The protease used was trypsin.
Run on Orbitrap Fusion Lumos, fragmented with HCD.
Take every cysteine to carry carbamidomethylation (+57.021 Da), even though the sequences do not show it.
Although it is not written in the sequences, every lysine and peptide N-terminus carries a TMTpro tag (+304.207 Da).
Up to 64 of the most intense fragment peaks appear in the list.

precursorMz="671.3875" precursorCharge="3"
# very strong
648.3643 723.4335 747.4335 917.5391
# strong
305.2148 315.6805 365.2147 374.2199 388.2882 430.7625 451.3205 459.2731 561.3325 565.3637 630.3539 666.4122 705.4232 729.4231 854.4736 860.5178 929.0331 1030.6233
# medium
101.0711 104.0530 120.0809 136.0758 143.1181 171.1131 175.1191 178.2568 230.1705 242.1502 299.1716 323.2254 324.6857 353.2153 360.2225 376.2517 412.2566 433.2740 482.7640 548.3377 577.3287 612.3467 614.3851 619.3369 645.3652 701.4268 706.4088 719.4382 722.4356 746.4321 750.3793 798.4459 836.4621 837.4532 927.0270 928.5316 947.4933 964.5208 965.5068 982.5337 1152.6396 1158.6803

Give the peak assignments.
101.0711 [Imm-Q], 104.0530 [Imm-M], 143.1181 [internal IG-CO], 171.1131 [internal IG], 242.1502 [internal LQ], 299.1716 [internal GLQ], 305.2148 [cleaved tag], 353.2153 [y4-H2O^2], 376.2517 [b1], 412.2566 [internal IGLQ], 433.2740 [b2], 451.3205 [y1], 482.7640 [y6-H2O^2], 548.3377 [y2-NH3], 561.3325 [b3], 565.3637 [y2], 630.3539 [b4-H2O], 648.3643 [b4], 666.4122 [y3], 705.4232 [y4-H2O], 706.4088 [y4-NH3], 719.4382 [a5], 723.4335 [y4], 729.4231 [b5-H2O], 747.4335 [b5], 836.4621 [y5-H2O], 837.4532 [y5-NH3], 854.4736 [y5], 860.5178 [b6], 917.5391 [b7], 964.5208 [y6-H2O], 965.5068 [y6-NH3], 982.5337 [y6], 1030.6233 [b8], 1152.6396 [y8], 1158.6803 [b9]

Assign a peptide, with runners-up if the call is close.
AGQSVIGLQMGTNK
ID confidence: almost certain, 99%
Also possible: none close